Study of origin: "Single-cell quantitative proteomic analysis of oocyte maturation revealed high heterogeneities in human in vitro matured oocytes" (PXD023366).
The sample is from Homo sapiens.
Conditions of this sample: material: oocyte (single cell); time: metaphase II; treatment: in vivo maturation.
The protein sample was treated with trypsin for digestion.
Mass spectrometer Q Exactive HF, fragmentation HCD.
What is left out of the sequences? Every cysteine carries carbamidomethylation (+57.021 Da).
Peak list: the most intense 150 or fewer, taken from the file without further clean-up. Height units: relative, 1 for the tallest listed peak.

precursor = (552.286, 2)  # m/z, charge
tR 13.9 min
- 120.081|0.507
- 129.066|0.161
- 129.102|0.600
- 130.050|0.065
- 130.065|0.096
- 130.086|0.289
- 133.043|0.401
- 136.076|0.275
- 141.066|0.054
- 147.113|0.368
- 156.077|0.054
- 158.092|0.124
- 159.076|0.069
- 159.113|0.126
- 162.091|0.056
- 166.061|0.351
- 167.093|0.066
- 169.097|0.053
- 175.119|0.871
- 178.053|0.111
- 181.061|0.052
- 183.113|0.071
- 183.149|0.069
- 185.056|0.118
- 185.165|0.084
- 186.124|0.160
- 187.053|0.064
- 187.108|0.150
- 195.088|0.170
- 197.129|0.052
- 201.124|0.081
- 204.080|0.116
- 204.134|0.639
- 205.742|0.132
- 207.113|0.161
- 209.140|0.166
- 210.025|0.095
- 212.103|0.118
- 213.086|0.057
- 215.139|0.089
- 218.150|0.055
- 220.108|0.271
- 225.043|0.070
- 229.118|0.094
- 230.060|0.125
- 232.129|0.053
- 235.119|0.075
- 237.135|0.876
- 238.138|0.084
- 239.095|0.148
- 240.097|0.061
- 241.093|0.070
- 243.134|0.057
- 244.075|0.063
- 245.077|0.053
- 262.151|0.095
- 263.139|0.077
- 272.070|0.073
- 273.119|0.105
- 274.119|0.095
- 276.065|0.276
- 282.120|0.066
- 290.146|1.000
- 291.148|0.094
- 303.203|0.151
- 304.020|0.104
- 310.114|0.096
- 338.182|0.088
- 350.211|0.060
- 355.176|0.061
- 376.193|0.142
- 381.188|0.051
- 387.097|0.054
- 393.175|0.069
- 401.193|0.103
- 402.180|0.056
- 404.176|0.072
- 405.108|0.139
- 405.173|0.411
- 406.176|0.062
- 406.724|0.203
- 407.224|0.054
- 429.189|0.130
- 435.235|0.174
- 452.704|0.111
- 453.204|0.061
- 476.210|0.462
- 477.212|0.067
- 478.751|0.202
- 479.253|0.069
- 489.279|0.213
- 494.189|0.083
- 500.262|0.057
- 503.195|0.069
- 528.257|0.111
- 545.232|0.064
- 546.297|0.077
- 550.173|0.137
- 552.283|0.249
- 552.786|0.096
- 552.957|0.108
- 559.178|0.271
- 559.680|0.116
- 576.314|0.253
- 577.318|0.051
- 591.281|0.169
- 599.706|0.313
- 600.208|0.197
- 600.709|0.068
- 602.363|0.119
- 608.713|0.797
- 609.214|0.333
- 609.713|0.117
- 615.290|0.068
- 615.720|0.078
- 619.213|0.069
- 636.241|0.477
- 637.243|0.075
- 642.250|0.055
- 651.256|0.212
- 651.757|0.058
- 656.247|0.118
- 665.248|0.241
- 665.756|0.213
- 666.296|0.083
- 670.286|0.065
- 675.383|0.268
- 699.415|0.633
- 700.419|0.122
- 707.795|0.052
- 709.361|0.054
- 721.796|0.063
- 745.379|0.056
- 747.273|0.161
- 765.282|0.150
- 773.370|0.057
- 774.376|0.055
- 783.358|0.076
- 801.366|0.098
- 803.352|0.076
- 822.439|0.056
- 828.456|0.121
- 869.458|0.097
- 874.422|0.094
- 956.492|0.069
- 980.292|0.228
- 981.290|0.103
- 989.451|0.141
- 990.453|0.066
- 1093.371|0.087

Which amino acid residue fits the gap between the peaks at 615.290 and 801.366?
Spacing 186.076 -> tryptophan (W), residue mass 186.079.

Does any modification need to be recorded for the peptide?
No, there is none to report.

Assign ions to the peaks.
147.113 [y(1) +K]; 204.134 [y(2) +G]; 303.203 [y(3) +V]; 489.279 [y(4) +W]; 576.314 [y(5) +S]; 675.383 [y(6) +V]; 406.724 [y(7) 2+ +H]; 869.458 [y(8) +G]; 435.235 [y(8) 2+]; 956.492 [y(9) +S]; 478.751 [y(9) 2+]; 429.189 [b(4)]; 528.257 [b(5) +V]; 615.290 [b(6) +S]; 801.366 [b(7) +W]; 129.102 [y(1)-H2O]; 130.086 [y(1)-NH3]; 186.124 [y(2)-H2O]; 187.108 [y(2)-NH3]; 274.119 [b(3)-H2O]; 783.358 [b(7)-H2O]; 207.113 [a(2)]; 401.193 [a(4)]; 500.262 [a(5)]; 773.370 [a(7)]; 552.283 [parent 2+]; 282.120 [int SGH]; 381.188 [int SGHV]; 120.081 [Imm-F]; 407.224 [y(7) 2+ 13C]; 479.253 [y(9) 2+ 13C]; 552.786 [parent 2+ 13C]; 577.318 [y(5) 13C]; 774.376 [a(7) 13C]

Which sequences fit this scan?
#1 FSGHVSWVGK, high, 99%
Apparently also in the isolation window: CDEPILSNR, 2+, precursor 552.26. Ions: 175.119 [y(1)]; 276.065 [b(2)]; 376.193 [y(3)]; 405.108 [b(3)]; 602.363 [y(5)]; 699.415 [y(6)]; 828.456 [y(7)]